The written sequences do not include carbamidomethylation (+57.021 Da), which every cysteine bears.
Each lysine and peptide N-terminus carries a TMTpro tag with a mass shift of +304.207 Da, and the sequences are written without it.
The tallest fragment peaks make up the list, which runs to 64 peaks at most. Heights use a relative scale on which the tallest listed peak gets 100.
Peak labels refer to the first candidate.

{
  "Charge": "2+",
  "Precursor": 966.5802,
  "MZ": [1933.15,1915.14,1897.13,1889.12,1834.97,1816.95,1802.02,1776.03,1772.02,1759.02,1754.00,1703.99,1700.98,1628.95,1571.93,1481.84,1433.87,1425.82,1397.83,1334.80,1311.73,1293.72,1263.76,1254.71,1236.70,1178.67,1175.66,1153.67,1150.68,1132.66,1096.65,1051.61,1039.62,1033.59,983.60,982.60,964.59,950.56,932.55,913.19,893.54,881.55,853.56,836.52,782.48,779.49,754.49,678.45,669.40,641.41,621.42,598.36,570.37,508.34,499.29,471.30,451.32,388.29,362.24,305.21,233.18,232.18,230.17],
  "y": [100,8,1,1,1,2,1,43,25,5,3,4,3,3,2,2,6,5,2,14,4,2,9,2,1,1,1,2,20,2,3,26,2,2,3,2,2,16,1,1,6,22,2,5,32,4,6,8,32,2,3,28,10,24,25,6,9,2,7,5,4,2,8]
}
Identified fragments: y1 +K = 451.32; y2 +G = 508.34; y3 +I = 621.42; y4 +G = 678.45; y5 +T = 779.49; y6 +G = 836.52; y7 +G = 893.54; y8 +G = 950.56; y9 +T = 1051.61; y10 +V = 1150.68; y11 +I = 1263.76; y12 +A = 1334.80; y13 +V = 1433.87; b1 +G = 362.24; b2 +H = 499.29; b3 +V = 598.36; b4 +A = 669.40; b5 +I = 782.48; b6 +V = 881.55; b7 +T = 982.60; b8 +G = 1039.62; b9 +G = 1096.65; b10 +G = 1153.67; b11 +T = 1254.71; b12 +G = 1311.73; b14 +IG = 1481.84; y8-H2O = 932.55; y9-H2O = 1033.59; y10-H2O = 1132.66; b7-H2O = 964.59; b11-H2O = 1236.70; b12-H2O = 1293.72; a2 = 471.30; a3 = 570.37; a4 = 641.41; a5 = 754.49; a6 = 853.56; intact tag = 305.21
Proposed peptides:
1. GHVAIVTGGGTGIGK | firm, 99%
PTMs: only the fixed ones | Chemical formula: C73[13C]14H148N20[15N]4O24 | Calculated monoisotopic mass: 1931.1449 Da | Backbone bonds with an ion: 14 of 14 | From protein: Peroxisomal trans-2-enoyl-CoA reductase (PECR, A0A9F2N8V6) | Protein positions: 23-37 | Species: Python bivittatus | Precursor neutral mass: 1931.146 Da

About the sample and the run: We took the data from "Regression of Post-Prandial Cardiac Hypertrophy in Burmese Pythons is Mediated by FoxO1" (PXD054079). Taxon: Python bivittatus. Sample conditions: material: heart ventricle tissue; mixed: pooled feeding timepoints (TMT multiplex). Digestion: trypsin. Source instrument: Q Exactive HF-X. Where isotope peaks gave a fragment's charge, it was converted to its singly charged m/z.